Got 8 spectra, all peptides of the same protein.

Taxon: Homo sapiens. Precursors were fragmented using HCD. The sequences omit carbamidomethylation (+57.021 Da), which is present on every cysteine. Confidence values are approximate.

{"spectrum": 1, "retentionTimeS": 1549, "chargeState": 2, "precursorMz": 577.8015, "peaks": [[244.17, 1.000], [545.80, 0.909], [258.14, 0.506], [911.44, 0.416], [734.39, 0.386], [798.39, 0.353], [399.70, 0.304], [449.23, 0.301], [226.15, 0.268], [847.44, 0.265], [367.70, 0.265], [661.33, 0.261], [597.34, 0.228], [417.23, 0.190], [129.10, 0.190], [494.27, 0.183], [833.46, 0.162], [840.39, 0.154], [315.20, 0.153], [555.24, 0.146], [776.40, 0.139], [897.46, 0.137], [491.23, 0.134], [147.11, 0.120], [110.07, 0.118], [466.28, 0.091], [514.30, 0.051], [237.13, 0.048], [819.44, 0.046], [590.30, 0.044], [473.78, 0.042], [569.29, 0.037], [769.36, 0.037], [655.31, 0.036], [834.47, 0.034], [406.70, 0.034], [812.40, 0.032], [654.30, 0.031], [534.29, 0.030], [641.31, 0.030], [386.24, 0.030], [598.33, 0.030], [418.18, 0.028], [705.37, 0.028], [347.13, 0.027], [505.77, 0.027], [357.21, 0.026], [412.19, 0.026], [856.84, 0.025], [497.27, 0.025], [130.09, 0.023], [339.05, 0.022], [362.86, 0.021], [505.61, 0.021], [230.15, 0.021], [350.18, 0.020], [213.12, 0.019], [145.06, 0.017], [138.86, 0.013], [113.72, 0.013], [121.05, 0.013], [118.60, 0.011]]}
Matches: {"SGIVHM(ox)QAAPK": "near certain"}
Fragment annotation: {"y1": 147.11, "y2": 244.17, "y3": 315.20, "y4": 386.24, "y5": 514.30, "y6": 661.33, "y7": 798.39, "y7(2+)": 399.70, "y8": 897.46, "y8(2+)": 449.23, "y9(2+)": 505.77, "b2": 145.06, "b3": 258.14, "b4": 357.21, "b5": 494.27, "b6": 641.31, "b7": 769.36, "b8": 840.39, "b9": 911.44, "y1-H2O": 129.10, "y1-NH3": 130.09, "y2-H2O": 226.15, "y5-NH3": 497.27, "y6-CH4SO": 597.34, "y7-CH4SO": 734.39, "y7-CH4SO(2+)": 367.70, "y8-CH4SO": 833.46, "y8-CH4SO(2+)": 417.23, "y9-CH4SO(2+)": 473.78, "b8-CH4SO": 776.40, "b8-NH3(2+)": 412.19, "b9-CH4SO": 847.44, "a3": 230.15, "a5": 466.28, "a8": 812.40, "p-CH4SO(2+)": 545.80, "p-NH3(2+)": 569.29, "internal VH": 237.13, "internal M(ox)QAA": 418.18, "immonium H": 110.07}

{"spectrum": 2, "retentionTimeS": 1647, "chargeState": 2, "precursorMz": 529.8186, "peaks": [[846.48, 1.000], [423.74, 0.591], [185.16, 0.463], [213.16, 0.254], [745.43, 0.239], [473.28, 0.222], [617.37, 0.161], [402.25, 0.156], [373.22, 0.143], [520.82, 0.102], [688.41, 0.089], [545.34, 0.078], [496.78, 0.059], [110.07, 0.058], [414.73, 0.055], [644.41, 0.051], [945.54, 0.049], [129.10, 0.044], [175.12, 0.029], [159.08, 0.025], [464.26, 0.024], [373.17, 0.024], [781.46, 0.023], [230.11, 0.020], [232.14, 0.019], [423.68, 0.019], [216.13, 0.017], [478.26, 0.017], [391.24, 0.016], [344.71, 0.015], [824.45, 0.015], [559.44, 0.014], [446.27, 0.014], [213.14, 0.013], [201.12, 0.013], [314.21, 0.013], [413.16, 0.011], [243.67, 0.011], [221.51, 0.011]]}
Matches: {"IVTGASKGIGR": "near certain"}
Fragment annotation: {"y1": 175.12, "y2": 232.14, "y4": 402.25, "y6": 617.37, "y7": 688.41, "y7(2+)": 344.71, "y8": 745.43, "y8(2+)": 373.22, "y9": 846.48, "y9(2+)": 423.74, "y10": 945.54, "y10(2+)": 473.28, "b2": 213.16, "b3": 314.21, "y9-H2O(2+)": 414.73, "a2": 185.16, "p-H2O(2+)": 520.82, "internal TG": 159.08, "internal VT": 201.12, "internal SK": 216.13, "internal TGA": 230.11}

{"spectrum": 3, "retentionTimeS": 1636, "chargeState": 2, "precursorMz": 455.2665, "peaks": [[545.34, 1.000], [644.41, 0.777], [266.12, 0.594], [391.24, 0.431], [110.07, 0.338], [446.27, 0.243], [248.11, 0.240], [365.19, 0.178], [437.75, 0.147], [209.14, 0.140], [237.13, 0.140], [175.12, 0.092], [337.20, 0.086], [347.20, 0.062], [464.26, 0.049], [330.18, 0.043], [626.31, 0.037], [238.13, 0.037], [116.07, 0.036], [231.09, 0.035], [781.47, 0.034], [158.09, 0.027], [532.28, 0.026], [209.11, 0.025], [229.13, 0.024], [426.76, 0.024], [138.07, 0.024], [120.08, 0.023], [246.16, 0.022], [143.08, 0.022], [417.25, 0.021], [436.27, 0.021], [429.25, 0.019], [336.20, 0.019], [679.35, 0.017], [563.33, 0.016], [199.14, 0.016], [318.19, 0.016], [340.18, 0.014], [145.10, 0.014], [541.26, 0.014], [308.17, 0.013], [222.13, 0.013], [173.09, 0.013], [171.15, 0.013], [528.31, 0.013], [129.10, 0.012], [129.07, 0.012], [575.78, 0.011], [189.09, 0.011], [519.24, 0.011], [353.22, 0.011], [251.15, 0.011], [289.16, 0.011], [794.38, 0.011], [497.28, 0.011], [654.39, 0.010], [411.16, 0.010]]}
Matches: {"GAHVVVTAR": "near certain"}
Fragment annotation: {"y1": 175.12, "y2": 246.16, "y3": 347.20, "y4": 446.27, "y5": 545.34, "y6": 644.41, "y7": 781.47, "y7(2+)": 391.24, "y8(2+)": 426.76, "b2": 129.07, "b3": 266.12, "b4": 365.19, "b5": 464.26, "b6": 563.33, "y1-NH3": 158.09, "y2-NH3": 229.13, "y4-NH3": 429.25, "y5-NH3": 528.31, "b3-H2O": 248.11, "a3": 238.13, "a4": 337.20, "internal TA-CO": 145.10, "internal VV-CO": 171.15, "internal TA": 173.09, "internal VV": 199.14, "internal HV-CO": 209.14, "internal HV": 237.13, "internal AHV": 308.17, "internal HVV": 336.20, "immonium H": 110.07}

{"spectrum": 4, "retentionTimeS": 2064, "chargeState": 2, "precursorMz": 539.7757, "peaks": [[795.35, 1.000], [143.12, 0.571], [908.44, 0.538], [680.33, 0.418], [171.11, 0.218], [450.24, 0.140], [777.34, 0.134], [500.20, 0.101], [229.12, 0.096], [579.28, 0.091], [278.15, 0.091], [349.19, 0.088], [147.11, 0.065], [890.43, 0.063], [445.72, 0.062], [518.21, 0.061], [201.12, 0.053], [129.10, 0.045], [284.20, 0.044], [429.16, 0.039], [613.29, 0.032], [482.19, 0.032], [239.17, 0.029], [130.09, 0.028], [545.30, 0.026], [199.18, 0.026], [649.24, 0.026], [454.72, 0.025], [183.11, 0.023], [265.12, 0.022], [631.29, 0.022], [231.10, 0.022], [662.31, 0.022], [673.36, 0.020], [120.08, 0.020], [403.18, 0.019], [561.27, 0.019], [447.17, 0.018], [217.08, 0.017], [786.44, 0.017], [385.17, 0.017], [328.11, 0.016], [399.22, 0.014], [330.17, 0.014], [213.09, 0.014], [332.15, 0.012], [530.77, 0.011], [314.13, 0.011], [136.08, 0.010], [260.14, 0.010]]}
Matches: {"GLIDTETAMK": "near certain"}
Fragment annotation: {"y1": 147.11, "y2": 278.15, "y3": 349.19, "y4": 450.24, "y5": 579.28, "y6": 680.33, "y7": 795.35, "y8": 908.44, "y8(2+)": 454.72, "b2": 171.11, "b3": 284.20, "b4": 399.22, "y1-H2O": 129.10, "y1-NH3": 130.09, "y2-H2O": 260.14, "y5-H2O": 561.27, "y6-H2O": 662.31, "y7-H2O": 777.34, "y8-H2O": 890.43, "y8-H2O(2+)": 445.72, "a2": 143.12, "p-H2O(2+)": 530.77, "internal ID-CO": 201.12, "internal TE-H2O": 213.09, "internal DT": 217.08, "internal ID": 229.12, "internal TE": 231.10, "internal TET-H2O": 314.13, "internal IDT": 330.17, "internal TET": 332.15, "internal TETA": 403.18, "internal DTET": 447.17}

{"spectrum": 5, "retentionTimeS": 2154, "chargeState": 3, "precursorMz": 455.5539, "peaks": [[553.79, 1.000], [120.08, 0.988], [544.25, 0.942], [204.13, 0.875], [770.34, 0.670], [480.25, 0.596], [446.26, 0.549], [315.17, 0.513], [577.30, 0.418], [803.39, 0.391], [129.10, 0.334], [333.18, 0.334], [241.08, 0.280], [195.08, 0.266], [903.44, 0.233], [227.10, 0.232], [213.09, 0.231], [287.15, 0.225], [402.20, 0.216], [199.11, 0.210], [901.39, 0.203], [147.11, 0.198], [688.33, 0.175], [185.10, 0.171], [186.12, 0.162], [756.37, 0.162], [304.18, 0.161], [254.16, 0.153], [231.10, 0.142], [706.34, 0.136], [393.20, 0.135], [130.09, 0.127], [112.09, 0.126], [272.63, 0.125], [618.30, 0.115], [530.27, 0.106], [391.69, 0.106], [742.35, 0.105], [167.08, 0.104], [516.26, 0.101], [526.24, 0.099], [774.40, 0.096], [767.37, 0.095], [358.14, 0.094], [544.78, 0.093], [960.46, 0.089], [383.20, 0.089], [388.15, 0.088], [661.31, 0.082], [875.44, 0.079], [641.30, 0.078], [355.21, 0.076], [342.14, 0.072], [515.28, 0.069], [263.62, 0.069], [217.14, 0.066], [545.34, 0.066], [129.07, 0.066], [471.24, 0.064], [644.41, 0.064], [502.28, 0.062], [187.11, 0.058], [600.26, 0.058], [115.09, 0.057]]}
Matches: {"EEFRPEMLQ(deam)GK": "near certain"}
Fragment annotation: {"y1": 147.11, "y2": 204.13, "y3": 333.18, "y4": 446.26, "y5": 577.30, "y6": 706.34, "y7": 803.39, "y7(2+)": 402.20, "y8(2+)": 480.25, "y9(2+)": 553.79, "y10(2+)": 618.30, "y1-H2O": 129.10, "y1-NH3": 130.09, "y2-H2O": 186.12, "y2-NH3": 187.11, "y3-H2O": 315.17, "y6-H2O": 688.33, "y7-H2O(2+)": 393.20, "y9-H2O(2+)": 544.78, "b2-H2O": 241.08, "b3-H2O": 388.15, "b4-H2O": 544.25, "b4-H2O(2+)": 272.63, "b5-H2O": 641.30, "b6-H2O": 770.34, "b7-H2O": 901.39, "a2": 231.10, "internal PE-CO": 199.11, "internal PE": 227.10, "internal RP": 254.16, "internal FR": 304.18, "internal PEM": 358.14, "internal RPE": 383.20, "internal EFRP": 530.27, "internal PEMLQ(deam)": 600.26, "immonium R-NH3": 112.09, "immonium F": 120.08}

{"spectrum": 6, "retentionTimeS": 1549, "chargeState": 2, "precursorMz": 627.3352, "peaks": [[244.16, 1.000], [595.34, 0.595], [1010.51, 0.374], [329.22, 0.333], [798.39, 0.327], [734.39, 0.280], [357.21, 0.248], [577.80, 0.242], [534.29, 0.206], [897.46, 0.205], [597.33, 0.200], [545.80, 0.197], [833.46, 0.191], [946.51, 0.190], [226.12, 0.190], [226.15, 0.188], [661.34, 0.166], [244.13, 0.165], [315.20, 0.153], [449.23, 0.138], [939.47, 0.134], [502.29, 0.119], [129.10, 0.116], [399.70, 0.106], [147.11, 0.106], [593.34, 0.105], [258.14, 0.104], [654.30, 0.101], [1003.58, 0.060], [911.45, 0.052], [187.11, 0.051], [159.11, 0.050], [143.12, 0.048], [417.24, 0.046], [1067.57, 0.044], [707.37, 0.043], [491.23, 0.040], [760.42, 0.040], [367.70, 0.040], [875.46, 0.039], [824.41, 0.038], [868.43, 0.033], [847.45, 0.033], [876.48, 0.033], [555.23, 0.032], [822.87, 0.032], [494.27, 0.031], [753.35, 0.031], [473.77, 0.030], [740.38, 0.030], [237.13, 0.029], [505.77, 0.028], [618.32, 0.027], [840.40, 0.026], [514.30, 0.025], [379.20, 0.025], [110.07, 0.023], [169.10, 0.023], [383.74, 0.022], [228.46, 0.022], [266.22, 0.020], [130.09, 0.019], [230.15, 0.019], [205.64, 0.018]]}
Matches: {"VSGIVHM(ox)QAAPK": "near certain"}
Fragment annotation: {"y1": 147.11, "y2": 244.16, "y3": 315.20, "y5": 514.30, "y6": 661.34, "y7": 798.39, "y7(2+)": 399.70, "y8": 897.46, "y8(2+)": 449.23, "y9(2+)": 505.77, "y10": 1067.57, "y10(2+)": 534.29, "y11(2+)": 577.80, "b2": 187.11, "b3": 244.13, "b4": 357.21, "b6": 593.34, "b7": 740.38, "b8": 868.43, "b9": 939.47, "b10": 1010.51, "y1-H2O": 129.10, "y1-NH3": 130.09, "y2-H2O": 226.15, "y6-CH4SO": 597.33, "y7-CH4SO": 734.39, "y7-CH4SO(2+)": 367.70, "y8-CH4SO": 833.46, "y8-CH4SO(2+)": 417.24, "y9-CH4SO(2+)": 473.77, "y10-CH4SO(2+)": 502.29, "y11-CH4SO(2+)": 545.80, "b2-H2O": 169.10, "b3-H2O": 226.12, "b10-CH4SO": 946.51, "a2": 159.11, "a4": 329.22, "p-CH4SO(2+)": 595.34, "p-H2O(2+)": 618.32, "internal VH": 237.13, "internal SGI": 258.14, "immonium H": 110.07}

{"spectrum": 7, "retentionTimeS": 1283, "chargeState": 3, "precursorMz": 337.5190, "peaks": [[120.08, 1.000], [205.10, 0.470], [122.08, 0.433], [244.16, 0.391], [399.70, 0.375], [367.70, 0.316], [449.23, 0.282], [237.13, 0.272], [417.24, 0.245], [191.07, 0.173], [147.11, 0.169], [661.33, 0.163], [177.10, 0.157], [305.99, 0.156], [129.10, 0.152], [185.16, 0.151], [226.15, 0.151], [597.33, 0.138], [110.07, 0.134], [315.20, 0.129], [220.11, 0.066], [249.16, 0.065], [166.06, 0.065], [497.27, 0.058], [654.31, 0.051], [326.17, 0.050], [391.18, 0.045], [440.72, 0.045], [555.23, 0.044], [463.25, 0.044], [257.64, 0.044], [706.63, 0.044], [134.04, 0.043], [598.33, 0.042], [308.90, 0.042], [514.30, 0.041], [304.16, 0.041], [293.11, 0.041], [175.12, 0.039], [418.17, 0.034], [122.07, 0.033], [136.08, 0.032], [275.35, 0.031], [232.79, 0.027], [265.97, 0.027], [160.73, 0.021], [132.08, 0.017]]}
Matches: {"IVHM(ox)QAAPK": "near certain"}
Fragment annotation: {"y1": 147.11, "y2": 244.16, "y3": 315.20, "y5": 514.30, "y6": 661.33, "y7(2+)": 399.70, "y8(2+)": 449.23, "y1-H2O": 129.10, "y2-H2O": 226.15, "y5-NH3": 497.27, "y6-CH4SO": 597.33, "y7-CH4SO(2+)": 367.70, "y7-NH3(2+)": 391.18, "y8-CH4SO(2+)": 417.24, "y8-NH3(2+)": 440.72, "a2": 185.16, "internal M(ox)QAA": 418.17, "immonium H": 110.07}

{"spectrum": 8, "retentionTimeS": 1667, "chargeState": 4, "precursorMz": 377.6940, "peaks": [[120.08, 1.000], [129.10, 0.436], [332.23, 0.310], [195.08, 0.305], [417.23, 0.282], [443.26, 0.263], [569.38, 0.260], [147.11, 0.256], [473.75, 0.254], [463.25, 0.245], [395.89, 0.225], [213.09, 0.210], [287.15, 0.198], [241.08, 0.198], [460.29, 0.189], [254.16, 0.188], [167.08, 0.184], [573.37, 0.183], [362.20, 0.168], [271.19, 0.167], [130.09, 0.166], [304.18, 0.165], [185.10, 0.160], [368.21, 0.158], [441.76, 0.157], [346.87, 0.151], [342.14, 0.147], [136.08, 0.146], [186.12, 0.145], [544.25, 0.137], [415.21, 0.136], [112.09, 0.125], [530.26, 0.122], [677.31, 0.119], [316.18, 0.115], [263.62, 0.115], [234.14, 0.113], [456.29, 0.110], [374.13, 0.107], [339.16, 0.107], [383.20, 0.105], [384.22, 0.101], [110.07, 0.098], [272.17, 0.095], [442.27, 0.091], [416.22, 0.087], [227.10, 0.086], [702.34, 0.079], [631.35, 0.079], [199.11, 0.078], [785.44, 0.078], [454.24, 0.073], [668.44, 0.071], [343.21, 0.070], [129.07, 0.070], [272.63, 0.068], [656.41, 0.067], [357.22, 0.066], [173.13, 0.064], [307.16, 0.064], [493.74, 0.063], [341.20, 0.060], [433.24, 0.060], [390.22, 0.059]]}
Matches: {"EEFRPEM(ox)LQGKK": "near certain"}
Fragment annotation: {"y1": 147.11, "y3": 332.23, "y4": 460.29, "y5": 573.37, "y8(2+)": 473.75, "y9(3+)": 368.21, "y10(3+)": 417.23, "y1-H2O": 129.10, "y1-NH3": 130.09, "y4-NH3": 443.26, "y6-CH4SO": 656.41, "y7-H2O(2+)": 416.22, "y8-CH4SO(2+)": 441.76, "b2-H2O": 241.08, "b4-H2O": 544.25, "b4-H2O(2+)": 272.63, "internal PEM(ox)": 374.13, "internal RPE": 383.20, "immonium R-NH3": 112.09, "immonium F": 120.08}

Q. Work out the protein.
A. 11-beta-hydroxysteroid dehydrogenase 1 (HSD11B1, P28845).

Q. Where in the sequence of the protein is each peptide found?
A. EEFRPEMLQGK (25-35), EEFRPEMLQGKK (25-36), IVTGASKGIGR (38-48), GAHVVVTAR (58-66), GLIDTETAMK (216-225), VSGIVHMQAAPK (227-238), SGIVHMQAAPK (228-238), IVHMQAAPK (230-238).

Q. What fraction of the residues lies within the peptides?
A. Coverage: 54 of 292 residues, 18%.